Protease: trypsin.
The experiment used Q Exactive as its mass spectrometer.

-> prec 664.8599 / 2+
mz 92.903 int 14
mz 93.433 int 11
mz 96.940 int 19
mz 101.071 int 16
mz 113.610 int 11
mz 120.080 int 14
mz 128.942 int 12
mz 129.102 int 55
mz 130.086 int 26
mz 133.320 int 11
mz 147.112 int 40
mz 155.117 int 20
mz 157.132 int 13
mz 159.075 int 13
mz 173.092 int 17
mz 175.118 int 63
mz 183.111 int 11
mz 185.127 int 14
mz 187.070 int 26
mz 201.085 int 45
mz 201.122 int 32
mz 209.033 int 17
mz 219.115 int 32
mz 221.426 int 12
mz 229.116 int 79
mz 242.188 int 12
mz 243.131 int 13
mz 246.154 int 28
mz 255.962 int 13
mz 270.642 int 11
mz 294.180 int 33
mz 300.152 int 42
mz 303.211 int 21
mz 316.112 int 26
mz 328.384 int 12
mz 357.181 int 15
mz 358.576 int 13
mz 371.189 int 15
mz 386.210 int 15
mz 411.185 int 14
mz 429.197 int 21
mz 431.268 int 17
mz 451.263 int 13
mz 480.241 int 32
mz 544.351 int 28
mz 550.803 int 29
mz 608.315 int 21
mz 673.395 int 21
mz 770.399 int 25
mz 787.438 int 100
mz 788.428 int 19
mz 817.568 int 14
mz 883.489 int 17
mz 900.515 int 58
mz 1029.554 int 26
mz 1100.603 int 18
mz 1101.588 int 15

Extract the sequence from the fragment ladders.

The neutral mass is 1327.705 Da for the 2+ precursor at m/z 664.8599.

Beginning at water plus a proton (19.018), read the y ions from the C-terminus:
y1 175.118: +156.100 = R
y2 303.211: +128.093 = K
y3 431.268: +128.057 = Q
y4 544.351: +113.083 = L/I
y5 673.395: +129.044 = E
y6 787.438: +114.043 = N
y7 900.515: +113.077 = L/I
y8 1029.554: +129.039 = E
y9 1100.603: +71.049 = A
Last y ion to whole peptide (MH+): 228.11 = a gap, perhaps D + L/I, or E + V, or M + P

b ions in order from the N-terminus, measured from a proton (1.007):
b2 229.116: +228.109 = a gap, perhaps D + L/I, or E + V, or M + P
b3 300.152: +71.036 = A
b4 429.197: +129.045 = E

So far the sequence reads <228.109>AELNELQKR, with masses in place of the unread parts. Read L as L or I.

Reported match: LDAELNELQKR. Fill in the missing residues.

228.109: LD, 228.111 by calculation
Total: 1327.710 Da calculated, 1327.705 Da from the precursor.

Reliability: confident, 99%
Annotation:
101.071 Q immonium
159.075 internal-DA-CO
173.092 internal-AE-CO
175.118 y1
187.070 internal-DA
201.085 internal-AE
201.122 a2
229.116 b2
243.131 internal-EL
300.152 b3
303.211 y2
316.112 internal-DAE
371.189 internal-ELQ
411.185 b4-H2O
429.197 b4
431.268 y3
544.351 y4
550.803 y9^2+
608.315 y10^2+
673.395 y5
770.399 y6-NH3
787.438 y6
883.489 y7-NH3
900.515 y7
1029.554 y8
1100.603 y9